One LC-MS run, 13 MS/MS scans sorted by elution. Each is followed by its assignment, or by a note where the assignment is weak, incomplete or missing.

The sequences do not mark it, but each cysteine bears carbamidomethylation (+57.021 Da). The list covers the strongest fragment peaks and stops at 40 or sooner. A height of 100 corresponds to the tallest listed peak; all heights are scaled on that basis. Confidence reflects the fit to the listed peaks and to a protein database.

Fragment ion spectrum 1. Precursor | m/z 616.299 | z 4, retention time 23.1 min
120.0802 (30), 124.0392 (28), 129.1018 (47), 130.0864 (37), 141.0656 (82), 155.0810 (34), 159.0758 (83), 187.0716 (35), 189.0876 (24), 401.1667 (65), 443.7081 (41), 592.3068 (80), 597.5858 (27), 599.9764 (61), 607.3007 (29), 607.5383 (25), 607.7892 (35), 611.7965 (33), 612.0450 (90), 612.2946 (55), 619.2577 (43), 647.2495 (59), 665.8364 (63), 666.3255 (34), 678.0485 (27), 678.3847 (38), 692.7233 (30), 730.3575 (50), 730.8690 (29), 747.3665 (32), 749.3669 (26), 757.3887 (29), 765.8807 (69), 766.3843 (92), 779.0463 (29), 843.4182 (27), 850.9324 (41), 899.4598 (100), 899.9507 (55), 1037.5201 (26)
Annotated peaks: 843.4182 [y8], 592.3068 [y11++], 665.8364 [y12++], 730.3575 [y13++], 765.8807 [y14++], 850.9324 [y16++], 899.4598 [y17++], 599.9764 [y17+++], 749.3669 [y21+++], 129.1018 [y1-H2O], 130.0864 [y1-NH3], 647.2495 [b6-H2O], 401.1667 [b8-H2O++], 189.0876 [a2], 611.7965 [p-H2O++++], 612.0450 [p-NH3++++], 155.0810 [PG internal], 120.0802 [imm F], 612.2946 [p-NH3++++ isotope], 766.3843 [y14++ isotope]
Putative peptide: ESSSHHPGIAEFPSRGKSSSYSK
Certainty: 90%
Cleavages seen: 8 of 22

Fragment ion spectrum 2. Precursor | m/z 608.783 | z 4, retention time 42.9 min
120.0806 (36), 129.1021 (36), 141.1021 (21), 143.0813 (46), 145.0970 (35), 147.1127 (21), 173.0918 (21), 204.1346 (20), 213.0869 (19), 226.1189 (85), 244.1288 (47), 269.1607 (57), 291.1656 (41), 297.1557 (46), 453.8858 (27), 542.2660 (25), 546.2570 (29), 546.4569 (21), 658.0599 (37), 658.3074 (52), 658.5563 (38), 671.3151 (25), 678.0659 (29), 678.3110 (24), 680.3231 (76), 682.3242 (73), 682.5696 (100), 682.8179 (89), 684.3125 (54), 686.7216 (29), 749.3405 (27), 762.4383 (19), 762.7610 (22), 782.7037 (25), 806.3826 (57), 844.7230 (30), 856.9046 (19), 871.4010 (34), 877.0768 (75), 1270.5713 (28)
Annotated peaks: 147.1127 [y1], 749.3405 [y13++], 129.1021 [y1-H2O], 244.1288 [y2-H2O], 120.0806 [imm F]
Putative peptide: RCM(ox)GTVTLNQARGSFDISCDK
Certainty: 55%
Could also be: ATCFAYGQTGSGKTHTMGGDLSGK (prob. 15%)
The fragments do not clearly separate these candidates.

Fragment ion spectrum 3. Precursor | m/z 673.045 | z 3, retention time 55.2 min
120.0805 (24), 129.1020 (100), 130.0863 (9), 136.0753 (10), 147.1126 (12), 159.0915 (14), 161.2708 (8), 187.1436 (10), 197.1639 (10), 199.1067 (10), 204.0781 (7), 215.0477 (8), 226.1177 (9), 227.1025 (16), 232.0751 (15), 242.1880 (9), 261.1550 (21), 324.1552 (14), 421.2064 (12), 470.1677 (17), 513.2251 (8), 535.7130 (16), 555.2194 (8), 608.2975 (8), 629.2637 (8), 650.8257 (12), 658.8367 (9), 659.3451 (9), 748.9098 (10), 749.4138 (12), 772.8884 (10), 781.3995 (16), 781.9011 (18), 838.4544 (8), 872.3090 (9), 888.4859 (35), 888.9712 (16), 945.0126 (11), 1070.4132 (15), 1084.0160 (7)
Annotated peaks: 147.1126 [y1], 261.1550 [y2], 781.3995 [y13++], 945.0126 [y16++], 242.1880 [b2], 748.9098 [b13++], 129.1020 [y1-H2O], 130.0863 [y1-NH3], 772.8884 [y13-NH3++], 120.0805 [imm F], 749.4138 [b13++ isotope], 781.9011 [y13++ isotope]
Putative peptide: KLTISEQNIQRANLFNK
Certainty: 90%
Cleavages seen: 6 of 16

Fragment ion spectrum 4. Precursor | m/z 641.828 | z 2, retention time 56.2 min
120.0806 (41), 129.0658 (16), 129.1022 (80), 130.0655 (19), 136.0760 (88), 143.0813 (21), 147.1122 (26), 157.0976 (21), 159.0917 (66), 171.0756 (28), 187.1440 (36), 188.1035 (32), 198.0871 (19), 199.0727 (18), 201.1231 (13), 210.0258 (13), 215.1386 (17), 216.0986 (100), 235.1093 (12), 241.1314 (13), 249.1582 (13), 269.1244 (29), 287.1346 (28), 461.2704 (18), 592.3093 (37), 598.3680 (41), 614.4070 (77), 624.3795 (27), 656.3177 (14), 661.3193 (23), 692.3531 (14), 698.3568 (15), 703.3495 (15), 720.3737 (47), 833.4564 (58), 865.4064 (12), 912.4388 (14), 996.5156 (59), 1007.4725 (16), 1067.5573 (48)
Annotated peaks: 147.1122 [y1], 461.2704 [y4], 592.3093 [y5], 720.3737 [y6], 833.4564 [y7], 996.5156 [y8], 1067.5573 [y9], 216.0986 [b2], 287.1346 [b3], 129.1022 [y1-H2O], 703.3495 [y6-NH3], 198.0871 [b2-H2O], 199.0727 [b2-NH3], 269.1244 [b3-H2O], 188.1035 [a2], 201.1231 [SL internal], 235.1093 [AY internal], 136.0760 [imm Y]
Putative peptide: NTAYLQMNSLK
Certainty: 99%
Cleavages seen: 7 of 10

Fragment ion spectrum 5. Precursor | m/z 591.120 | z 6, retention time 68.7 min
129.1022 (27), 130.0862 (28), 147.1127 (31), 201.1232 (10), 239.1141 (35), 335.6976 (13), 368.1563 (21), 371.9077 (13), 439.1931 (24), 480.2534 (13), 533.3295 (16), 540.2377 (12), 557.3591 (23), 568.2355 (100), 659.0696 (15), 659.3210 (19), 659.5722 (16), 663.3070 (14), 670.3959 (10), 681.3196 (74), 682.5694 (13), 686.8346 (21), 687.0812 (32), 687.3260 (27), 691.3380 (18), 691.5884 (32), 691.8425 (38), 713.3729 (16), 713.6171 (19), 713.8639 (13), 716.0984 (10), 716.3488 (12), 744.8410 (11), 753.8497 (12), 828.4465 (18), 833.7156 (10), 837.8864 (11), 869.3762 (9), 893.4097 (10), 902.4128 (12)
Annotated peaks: 147.1127 [y1], 533.3295 [y5], 335.6976 [y6++], 480.2534 [y9++], 239.1141 [b2], 368.1563 [b3], 439.1931 [b4], 568.2355 [b5], 681.3196 [b6], 129.1022 [y1-H2O], 130.0862 [y1-NH3], 663.3070 [b6-H2O], 540.2377 [a5], 201.1232 [TV internal]
Putative peptide: THEAEIVEGENHTYCIRFVPAEMGTHTVSVK
Certainty: 90%
Cleavages seen: 9 of 30

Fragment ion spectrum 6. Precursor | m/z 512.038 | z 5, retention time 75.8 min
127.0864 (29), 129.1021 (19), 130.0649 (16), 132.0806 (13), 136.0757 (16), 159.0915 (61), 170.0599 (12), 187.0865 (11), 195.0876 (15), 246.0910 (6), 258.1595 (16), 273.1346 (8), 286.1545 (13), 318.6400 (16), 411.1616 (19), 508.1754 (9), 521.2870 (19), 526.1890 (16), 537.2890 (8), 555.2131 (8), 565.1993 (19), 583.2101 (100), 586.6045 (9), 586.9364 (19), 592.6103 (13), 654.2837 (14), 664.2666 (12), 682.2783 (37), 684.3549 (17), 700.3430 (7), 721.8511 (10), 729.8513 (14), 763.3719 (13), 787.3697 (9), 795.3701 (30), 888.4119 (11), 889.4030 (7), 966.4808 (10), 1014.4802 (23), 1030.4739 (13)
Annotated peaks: 521.2870 [y4], 684.3549 [y5], 1014.4802 [y8], 721.8511 [y11++], 795.3701 [y12++], 888.4119 [y13++], 592.6103 [y13+++], 195.0876 [b2], 411.1616 [b4], 526.1890 [b5], 583.2101 [b6], 682.2783 [b7], 129.1021 [y1-H2O], 763.3719 [y12-CH4SO++], 508.1754 [b5-H2O], 565.1993 [b6-H2O], 664.2666 [b7-H2O], 555.2131 [a6], 654.2837 [a7], 258.1595 [VW-CO internal], 286.1545 [VW internal], 136.0757 [imm Y], 159.0915 [imm W]
Putative peptide: HGTDDGVVWM(ox)NWKGSWYSMRK
Certainty: 65%
Could also be: HGTDDGVVWMNWKGSWYSM(ox)RK (prob. 35%)
Localization is not certain.

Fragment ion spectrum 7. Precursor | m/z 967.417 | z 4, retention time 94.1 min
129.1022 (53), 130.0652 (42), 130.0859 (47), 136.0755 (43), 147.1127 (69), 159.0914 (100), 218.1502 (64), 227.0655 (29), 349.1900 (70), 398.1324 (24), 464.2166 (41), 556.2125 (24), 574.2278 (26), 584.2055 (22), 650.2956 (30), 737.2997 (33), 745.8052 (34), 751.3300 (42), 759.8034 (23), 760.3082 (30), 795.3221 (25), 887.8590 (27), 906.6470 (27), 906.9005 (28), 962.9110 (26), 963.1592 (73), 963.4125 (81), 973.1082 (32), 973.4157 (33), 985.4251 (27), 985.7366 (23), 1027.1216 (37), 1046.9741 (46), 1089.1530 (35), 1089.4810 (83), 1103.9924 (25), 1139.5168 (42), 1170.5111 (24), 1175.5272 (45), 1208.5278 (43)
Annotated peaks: 147.1127 [y1], 218.1502 [y2], 349.1900 [y3], 464.2166 [y4], 650.2956 [y5], 1046.9741 [y17++], 1103.9924 [y18++], 1139.5168 [y19++], 1027.1216 [y25+++], 1089.1530 [y26+++], 759.8034 [b12++], 795.3221 [b13++], 887.8590 [b15++], 129.1022 [y1-H2O], 130.0859 [y1-NH3], 227.0655 [b2-H2O], 398.1324 [b5-H2O], 584.2055 [b6-H2O], 962.9110 [p-H2O++++], 963.1592 [p-NH3++++], 136.0755 [imm Y], 159.0914 [imm W], 760.3082 [b12++ isotope], 963.4125 [p-NH3++++ isotope], 1089.4810 [y26+++ isotope]
Putative peptide: EDGGGWWYNRCHAANPNGRYYWGGQYTWDMAK
Certainty: 90%
Cleavages seen: 11 of 31

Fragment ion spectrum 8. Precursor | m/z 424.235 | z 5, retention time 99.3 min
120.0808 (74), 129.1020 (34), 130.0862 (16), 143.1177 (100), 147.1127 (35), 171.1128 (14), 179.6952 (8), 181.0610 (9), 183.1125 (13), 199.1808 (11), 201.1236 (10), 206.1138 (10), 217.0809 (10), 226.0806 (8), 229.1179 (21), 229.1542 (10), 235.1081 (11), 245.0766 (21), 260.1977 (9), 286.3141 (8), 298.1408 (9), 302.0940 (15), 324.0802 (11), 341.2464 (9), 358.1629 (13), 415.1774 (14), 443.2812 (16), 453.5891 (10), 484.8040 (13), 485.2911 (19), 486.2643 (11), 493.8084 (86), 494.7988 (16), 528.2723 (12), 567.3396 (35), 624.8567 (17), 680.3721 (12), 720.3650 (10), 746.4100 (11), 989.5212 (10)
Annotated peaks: 147.1127 [y1], 260.1977 [y2], 443.2812 [y7++], 493.8084 [y8++], 567.3396 [y9++], 624.8567 [y10++], 171.1128 [b2], 528.2723 [b5], 129.1020 [y1-H2O], 130.0862 [y1-NH3], 484.8040 [y8-H2O++], 485.2911 [y8-NH3++], 680.3721 [y11-NH3++], 143.1177 [a2], 201.1236 [ID-CO internal], 217.0809 [DE-CO internal], 229.1179 [ID internal], 245.0766 [DE internal], 358.1629 [IDE internal], 120.0808 [imm F]
Putative peptide: GLIDEVNQDFTNRINKLK
Certainty: 90%
Cleavages seen: 8 of 17

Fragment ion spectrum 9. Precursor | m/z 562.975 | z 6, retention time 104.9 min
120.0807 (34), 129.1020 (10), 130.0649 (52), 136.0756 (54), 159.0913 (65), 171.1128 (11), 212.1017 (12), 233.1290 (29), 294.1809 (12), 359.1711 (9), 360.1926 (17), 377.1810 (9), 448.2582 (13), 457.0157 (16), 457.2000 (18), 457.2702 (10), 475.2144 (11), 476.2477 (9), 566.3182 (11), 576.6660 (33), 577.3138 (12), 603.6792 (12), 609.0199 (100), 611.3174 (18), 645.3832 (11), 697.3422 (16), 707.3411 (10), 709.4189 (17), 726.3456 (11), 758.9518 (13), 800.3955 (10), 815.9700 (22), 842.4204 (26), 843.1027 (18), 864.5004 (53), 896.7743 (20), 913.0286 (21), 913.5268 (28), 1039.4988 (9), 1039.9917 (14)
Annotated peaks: 645.3832 [y11++], 709.4189 [y12++], 758.9518 [y13++], 815.9700 [y14++], 864.5004 [y15++], 576.6660 [y15+++], 913.0286 [y16++], 609.0199 [y16+++], 377.1810 [b3], 476.2477 [b4], 129.1020 [y1-H2O], 359.1711 [b3-H2O], 448.2582 [a4], 212.1017 [PN internal], 120.0807 [imm F], 136.0756 [imm Y], 159.0913 [imm W], 913.5268 [y16++ isotope]
Putative peptide: FTQVTPTSLSAQWTPPNVQLTGYRVRVTPK
Certainty: 90%
Cleavages seen: 8 of 29

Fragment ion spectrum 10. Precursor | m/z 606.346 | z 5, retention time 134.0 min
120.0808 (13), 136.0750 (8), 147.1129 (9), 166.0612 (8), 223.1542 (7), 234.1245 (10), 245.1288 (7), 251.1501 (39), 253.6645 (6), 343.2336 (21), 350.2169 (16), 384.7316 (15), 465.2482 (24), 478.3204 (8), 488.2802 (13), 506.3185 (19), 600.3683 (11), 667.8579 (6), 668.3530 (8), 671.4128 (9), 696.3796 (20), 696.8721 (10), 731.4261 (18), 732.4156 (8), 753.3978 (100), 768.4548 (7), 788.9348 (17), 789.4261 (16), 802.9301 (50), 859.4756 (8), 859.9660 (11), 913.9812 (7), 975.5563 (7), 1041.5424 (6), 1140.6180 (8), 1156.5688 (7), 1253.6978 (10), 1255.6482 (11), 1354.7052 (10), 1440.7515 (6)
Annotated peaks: 147.1129 [y1], 343.2336 [y3], 600.3683 [y6], 671.4128 [y7], 768.4548 [y8], 384.7316 [y8++], 913.9812 [y18++], 506.3185 [b4], 253.6645 [b4++], 731.4261 [b7], 975.5563 [b9], 488.2802 [b9++], 1140.6180 [y22-NH3++], 478.3204 [a4], 350.2169 [HLV internal], 120.0808 [imm F]
Putative peptide: RHLVPGAPFLLQALVREMSGSPASGIPVK
Certainty: 90%
Cleavages seen: 9 of 28

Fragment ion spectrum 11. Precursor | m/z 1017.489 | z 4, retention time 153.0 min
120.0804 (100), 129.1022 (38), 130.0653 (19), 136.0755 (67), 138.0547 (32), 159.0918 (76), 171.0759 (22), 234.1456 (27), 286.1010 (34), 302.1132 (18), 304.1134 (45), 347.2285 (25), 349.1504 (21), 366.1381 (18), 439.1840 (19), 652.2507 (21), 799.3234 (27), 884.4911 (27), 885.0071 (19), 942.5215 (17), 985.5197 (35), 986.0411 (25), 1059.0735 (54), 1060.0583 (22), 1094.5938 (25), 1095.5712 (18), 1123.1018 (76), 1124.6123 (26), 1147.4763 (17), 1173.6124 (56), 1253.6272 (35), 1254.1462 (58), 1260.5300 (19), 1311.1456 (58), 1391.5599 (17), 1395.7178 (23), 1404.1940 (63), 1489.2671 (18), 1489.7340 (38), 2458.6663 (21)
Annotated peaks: 234.1456 [y2], 347.2285 [y3], 884.4911 [y15++], 985.5197 [y17++], 1059.0735 [y18++], 1094.5938 [y19++], 1123.1018 [y20++], 1173.6124 [y21++], 1253.6272 [y22++], 1311.1456 [y23++], 1404.1940 [y24++], 1489.2671 [y26++], 304.1134 [b3], 652.2507 [b6], 799.3234 [b7], 1147.4763 [b10], 1260.5300 [b11], 129.1022 [y1-H2O], 171.0759 [b2-H2O], 286.1010 [b3-H2O], 302.1132 [WD internal], 349.1504 [YAN internal], 120.0804 [imm F], 136.0755 [imm Y], 159.0918 [imm W]
Putative peptide: STDYANFYQGLWDCTGAFSDELSFKRGDVIYILSK
Certainty: 90%
Cleavages seen: 16 of 34

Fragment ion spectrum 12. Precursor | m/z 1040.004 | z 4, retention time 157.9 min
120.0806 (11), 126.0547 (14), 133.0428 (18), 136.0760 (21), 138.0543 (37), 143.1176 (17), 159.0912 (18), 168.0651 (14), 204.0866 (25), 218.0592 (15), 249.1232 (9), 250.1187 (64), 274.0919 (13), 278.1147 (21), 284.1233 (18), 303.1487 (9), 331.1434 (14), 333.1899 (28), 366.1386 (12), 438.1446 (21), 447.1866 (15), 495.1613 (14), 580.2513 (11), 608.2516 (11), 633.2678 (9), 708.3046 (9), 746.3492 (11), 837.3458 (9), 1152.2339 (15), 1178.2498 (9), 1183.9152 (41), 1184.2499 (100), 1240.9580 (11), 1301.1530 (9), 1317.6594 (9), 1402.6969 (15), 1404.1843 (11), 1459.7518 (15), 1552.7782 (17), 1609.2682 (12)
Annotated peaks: 333.1899 [y2], 708.3046 [y5], 837.3458 [y6], 1402.6969 [y24++], 1183.9152 [y30+++], 278.1147 [b2], 438.1446 [b3], 495.1613 [b4], 608.2516 [b5], 250.1187 [a2], 580.2513 [a5], 284.1233 [PGE internal], 331.1434 [CGL internal], 447.1866 [PGEY internal], 633.2678 [PGEYW internal], 746.3492 [PGEYWL internal], 133.0428 [imm C(cam)], 136.0760 [imm Y], 159.0912 [imm W], 1184.2499 [y30+++ isotope]
Putative peptide: NYCGLPGEYWLGNDKISQLTRMGPTELLIEMEDWK
Certainty: 60%

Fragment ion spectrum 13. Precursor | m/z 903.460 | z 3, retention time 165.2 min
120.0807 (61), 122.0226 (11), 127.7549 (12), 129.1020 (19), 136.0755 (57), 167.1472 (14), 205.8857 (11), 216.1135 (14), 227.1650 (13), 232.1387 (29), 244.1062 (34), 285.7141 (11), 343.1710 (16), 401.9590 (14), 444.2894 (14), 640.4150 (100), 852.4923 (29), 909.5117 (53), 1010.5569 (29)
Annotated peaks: 232.1387 [y2], 444.2894 [y4], 640.4150 [y6], 852.4923 [y8], 909.5117 [y9], 1010.5569 [y10], 244.1062 [b2], 343.1710 [b3], 216.1135 [a2], 120.0807 [imm F], 136.0755 [imm Y]
Putative peptide: GWVWNQFFVIEEYTGPDPVLVGR
Certainty: 90%
Cleavages seen: 8 of 22

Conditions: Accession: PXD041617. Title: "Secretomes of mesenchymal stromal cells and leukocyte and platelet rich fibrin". Sample: Homo sapiens. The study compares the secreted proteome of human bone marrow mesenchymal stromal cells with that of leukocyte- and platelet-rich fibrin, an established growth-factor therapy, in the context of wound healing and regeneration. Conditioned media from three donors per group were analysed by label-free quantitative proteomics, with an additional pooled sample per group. Conditions of this sample: material: L-PRF conditioned medium; extract: conditioned medium, 3 kDa ultrafiltration. Proteolysis was carried out with trypsin. How were the spectra acquired? On LTQ Orbitrap Elite, using HCD.